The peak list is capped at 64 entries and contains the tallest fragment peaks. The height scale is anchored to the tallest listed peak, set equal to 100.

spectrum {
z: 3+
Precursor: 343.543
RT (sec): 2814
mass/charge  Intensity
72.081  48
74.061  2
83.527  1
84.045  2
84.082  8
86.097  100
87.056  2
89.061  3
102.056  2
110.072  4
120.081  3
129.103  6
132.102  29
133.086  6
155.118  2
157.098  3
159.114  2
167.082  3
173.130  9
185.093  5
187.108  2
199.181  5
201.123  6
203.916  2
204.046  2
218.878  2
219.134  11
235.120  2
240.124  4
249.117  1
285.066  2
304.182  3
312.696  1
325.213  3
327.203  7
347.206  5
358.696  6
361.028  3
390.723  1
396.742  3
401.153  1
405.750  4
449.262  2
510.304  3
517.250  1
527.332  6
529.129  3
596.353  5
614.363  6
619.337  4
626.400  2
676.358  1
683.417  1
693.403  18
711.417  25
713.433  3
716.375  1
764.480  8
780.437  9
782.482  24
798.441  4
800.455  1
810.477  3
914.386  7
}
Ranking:
* KRIEPSVSL (99%)
PTMs: none | Molecular formula: C45H81N13O14 | Theoretical neutral mass: 1027.6026 Da | Matched intensity: 65% | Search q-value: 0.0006 | Taxon: Homo sapiens
Assignments: 86.097 is imm L/I, 72.081 is imm V, 132.102 is y1, 711.417 is b6, 693.403 is b6-H2O, 219.134 is y2, 84.082 is imm K-NH3, 527.332 is b4, 201.123 is y2-H2O, 185.093 is int PS, 347.206 is b6-H2O^2+, 405.750 is b7^2+, 157.098 is int PS-CO, 810.477 is b7, 510.304 is b4-NH3, 167.082 is int PS-H2O, 304.182 is b5-NH3^2+, 396.742 is b7-H2O^2+, 84.045 is imm E-H2O, 449.262 is b8^2+, 187.108 is int SV, 102.056 is imm E, 159.114 is int SV-CO, 312.696 is b5^2+, 683.417 is a6

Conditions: The biological source of the sample is Homo sapiens. Tissue or cell lysis in CHAPS buffer, MHC I immunoprecipitation with W6/32 antibody beads, acid elution, C18 stage-tip peptide isolation; nanoLC-MS/MS on Orbitrap (Q Exactive HF / HF-X), positive mode, data-dependent acquisition. Sample conditions: extract: MHC class I immunoprecipitated peptides. Prep note: protease digestion skipped.